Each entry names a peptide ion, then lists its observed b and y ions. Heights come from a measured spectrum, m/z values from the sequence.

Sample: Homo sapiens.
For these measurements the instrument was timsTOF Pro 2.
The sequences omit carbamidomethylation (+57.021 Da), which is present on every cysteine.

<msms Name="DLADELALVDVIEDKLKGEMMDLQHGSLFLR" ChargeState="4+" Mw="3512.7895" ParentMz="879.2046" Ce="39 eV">
<mz_values>229.1183 300.1554 415.1823 415.2376 479.2669 544.2249 593.3224 635.3875 657.3090 692.4090 728.3461 817.3949 829.4679 841.4302 881.4424 937.9844 940.4986 957.5265 1002.0319 1034.0464 1059.5454 1070.6106 1124.0667 1180.6086 1230.1429 1287.6564 1316.6780 1337.1906 1343.1718 1393.7327 1429.2512 1485.7932</mz_values>
<intensity_values>382 247 550 618 270 415 236 326 258 348 270 719 550 662 112 270 640 415 112 561 382 517 539 438 112 629 247 270 123 281 123 999</intensity_values>
<annotation>"b_2" "b_3" "b_4" "y_7++" "y_8++" "b_5" "y_10++" "y_5" "b_6" "y_6" "b_7" "y_14++" "y_7" "b_8" "y_15++" "y_16++" "b_9" "y_8" "y_17++" "b_19++" "y_18++" "y_9" "y_19++" "y_20++" "y_21++" "y_22++" "y_11" "y_23++" "b_24++" "y_24++" "y_25++" "y_26++"</annotation>
</msms>

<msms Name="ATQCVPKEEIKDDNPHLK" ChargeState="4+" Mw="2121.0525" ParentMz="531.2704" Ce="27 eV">
<mz_values>494.3085 540.2958 608.3515 669.3384 700.3480 723.3784 781.9123 831.4465 838.4053 911.4618 966.5003 1337.6696</mz_values>
<intensity_values>426 529 705 617 999 176 191 191 720 925 162 367</intensity_values>
<annotation>"y_4" "y_9++" "y_5" "y_11++" "b_12++" "y_6" "y_13++" "y_14++" "y_7" "y_15++" "y_8" "y_11"</annotation>
</msms>

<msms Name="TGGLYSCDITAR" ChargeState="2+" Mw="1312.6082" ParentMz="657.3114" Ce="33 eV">
<mz_values>216.0979 246.1561 329.1819 347.2037 460.2878 492.2453 575.3148 735.3454 822.3774 967.4189 985.4407 1098.5248 1155.5463 1212.5677</mz_values>
<intensity_values>210 120 60 245 280 130 295 629 999 190 519 135 125 50</intensity_values>
<annotation>"b_3" "y_2" "b_4" "y_3" "y_4" "b_5" "y_5" "y_6" "y_7" "b_9" "y_8" "y_9" "y_10" "y_11"</annotation>
</msms>

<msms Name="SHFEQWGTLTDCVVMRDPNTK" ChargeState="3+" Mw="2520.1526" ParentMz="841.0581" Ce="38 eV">
<mz_values>225.0982 372.1666 459.2562 480.7502 501.2092 530.2844 610.2997 629.2678 651.7911 718.3370 731.8065 815.3471 853.9136 872.3686 946.9533 960.4931 973.4163 974.4456 1010.9826 1031.9591 1059.5615 1075.5039 1080.4855 1086.5004 1137.5070 1149.0381 1219.5922 1302.5750 1334.6191 1548.7509 1561.6740</mz_values>
<intensity_values>336 618 999 554 781 91 209 663 808 390 490 91 218 327 554 191 100 291 91 390 736 454 390 236 472 472 272 109 200 218 91</intensity_values>
<annotation>"b_2" "b_3" "y_4" "y_8++" "b_4" "y_9++" "y_10++" "b_5" "b_11++" "y_12++" "b_12++" "b_6" "y_15++" "b_7" "y_16++" "y_8" "b_8" "b_16++" "y_17++" "b_17++" "y_9" "y_18++" "b_18++" "b_9" "b_19++" "y_19++" "y_10" "b_11" "y_11" "y_13" "b_13"</annotation>
</msms>